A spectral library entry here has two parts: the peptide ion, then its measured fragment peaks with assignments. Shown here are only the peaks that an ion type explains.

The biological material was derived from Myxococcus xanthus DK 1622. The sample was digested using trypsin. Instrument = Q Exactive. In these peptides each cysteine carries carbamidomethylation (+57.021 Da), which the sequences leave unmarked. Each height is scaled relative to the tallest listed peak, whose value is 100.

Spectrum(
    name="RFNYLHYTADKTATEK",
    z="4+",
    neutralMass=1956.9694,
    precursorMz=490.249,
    mz=[136.076, 147.113, 258.145, 276.155, 315.167, 377.202, 416.216, 418.220, 448.240, 497.749, 539.267, 548.270, 549.288, 553.289, 581.283, 641.305, 694.366, 831.424, 863.443],
    relInt=[88, 44, 30, 43, 15, 38, 84, 40, 35, 21, 30, 21, 41, 28, 55, 43, 100, 28, 20],
    label=["imm Y", "y1", "y2-H2O", "y2", "int(ADK)", "y3", "b6^2", "b3", "y4", "b7^2", "b8-H2O^2", "b8^2", "y5", "a4", "b4", "b10^2", "b5", "b6", "y8"]
)
Conf.: very strong, 99%

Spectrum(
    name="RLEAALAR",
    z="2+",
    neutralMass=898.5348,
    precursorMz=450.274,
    mz=[84.045, 86.097, 102.056, 112.087, 157.108, 157.133, 158.092, 175.119, 185.129, 229.130, 246.157, 399.237, 441.268, 441.762, 501.314, 524.285, 541.314, 626.403, 630.359, 637.365, 654.396, 697.436, 725.430, 743.440],
    relInt=[8, 74, 7, 22, 18, 9, 27, 100, 7, 16, 6, 6, 5, 69, 14, 5, 20, 8, 13, 3, 20, 13, 14, 20],
    label=["imm E-H2O", "imm L/I", "imm E", "imm R-NH3", "y1-H2O", "int(AL-CO)", "y1-NH3", "y1", "int(AL)", "y2-NH3", "y2", "b3", "prec-H2O^2", "prec-NH3^2", "y5", "b5-NH3", "b5", "a6", "y6", "b6-NH3", "b6", "a7", "b7", "y7"]
)
Conf.: very strong, 99%

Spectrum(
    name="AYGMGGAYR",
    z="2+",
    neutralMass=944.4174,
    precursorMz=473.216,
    mz=[104.053, 136.076, 158.093, 161.075, 175.119, 189.069, 207.113, 221.092, 235.108, 292.129, 321.156, 338.183, 466.243, 523.262, 654.302, 694.297, 711.324, 874.386],
    relInt=[8, 100, 3, 5, 12, 2, 86, 4, 21, 25, 6, 2, 6, 37, 10, 3, 82, 2],
    label=["imm M", "imm Y", "y1-NH3", "int(GM-CO)", "y1", "int(GM)", "a2", "int(YG)", "b2", "b3", "y2-NH3", "y2", "y4", "y5", "y6", "y7-NH3", "y7", "y8"]
)
Conf.: very strong, 99%

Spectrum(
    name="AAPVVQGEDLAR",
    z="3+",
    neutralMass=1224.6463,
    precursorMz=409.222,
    mz=[86.097, 88.040, 101.072, 102.055, 112.087, 115.087, 143.082, 158.093, 159.076, 169.134, 175.119, 187.072, 197.129, 201.124, 228.134, 229.117, 229.130, 240.134, 246.157, 296.197, 302.098, 311.207, 339.203, 359.240, 367.235, 385.691, 424.256, 438.274, 474.267, 603.314, 642.317, 660.331, 771.360, 788.390, 887.456],
    relInt=[68, 10, 38, 52, 7, 86, 45, 12, 11, 100, 76, 16, 92, 29, 10, 6, 6, 34, 63, 31, 9, 13, 23, 59, 9, 7, 9, 10, 78, 14, 7, 63, 13, 14, 29],
    label=["imm L/I", "imm D", "imm Q", "imm E", "imm R-NH3", "a2", "b2", "y1-NH3", "int(GE-CO)", "int(PV-CO)", "y1", "int(GE)", "int(PV)", "int(DL-CO)", "int(VQ)", "int(DL)", "y2-NH3", "b3", "y2", "int(PVV)", "int(GED)", "a4", "b4", "y3", "int(APVV)", "y7-H2O^2", "int(PVVQ)", "b5", "y4", "y5", "y6-H2O", "y6", "y7-NH3", "y7", "y8"]
)
Conf.: very strong, 99%

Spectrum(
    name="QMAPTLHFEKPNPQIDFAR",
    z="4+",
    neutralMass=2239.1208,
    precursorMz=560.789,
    mz=[175.119, 242.096, 246.156, 313.132, 393.224, 415.212, 423.727, 508.249, 533.607, 621.336, 624.317, 642.328, 731.376, 732.369, 749.401, 799.911, 800.407, 846.446, 1057.542],
    relInt=[100, 21, 22, 21, 76, 27, 72, 77, 34, 97, 27, 22, 28, 26, 35, 25, 28, 96, 63],
    label=["y1", "b2-H2O", "y2", "b3-H2O", "y3", "y7-NH3^2", "y7^2", "y4", "y13^3", "y5", "b6-H2O", "b6", "y12^2", "y6-NH3", "y6", "y13^2", "y13^2 isotope", "y7", "y9"]
)
Conf.: very strong, 99%

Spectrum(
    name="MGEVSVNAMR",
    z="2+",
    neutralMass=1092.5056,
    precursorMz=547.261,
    mz=[84.045, 87.056, 102.056, 104.053, 158.093, 159.113, 161.074, 169.097, 175.119, 187.072, 187.107, 189.069, 201.123, 229.118, 286.140, 289.133, 290.116, 318.112, 377.197, 491.239, 590.309, 677.340, 776.408, 905.450, 944.455, 962.471],
    relInt=[12, 5, 26, 90, 5, 5, 12, 5, 39, 19, 7, 52, 13, 9, 11, 5, 6, 61, 8, 25, 21, 100, 40, 11, 4, 43],
    label=["imm E-H2O", "imm N", "imm E", "imm M", "y1-NH3", "int(VS-CO)", "a2", "int(VS-H2O)", "y1", "int(GE)", "int(VS)", "b2", "int(EV-CO)", "int(EV)", "int(GEV)", "y2-NH3", "a3", "b3", "y3", "y4", "y5", "y6", "y7", "y8", "y9-H2O", "y9"]
)
Conf.: very strong, 99%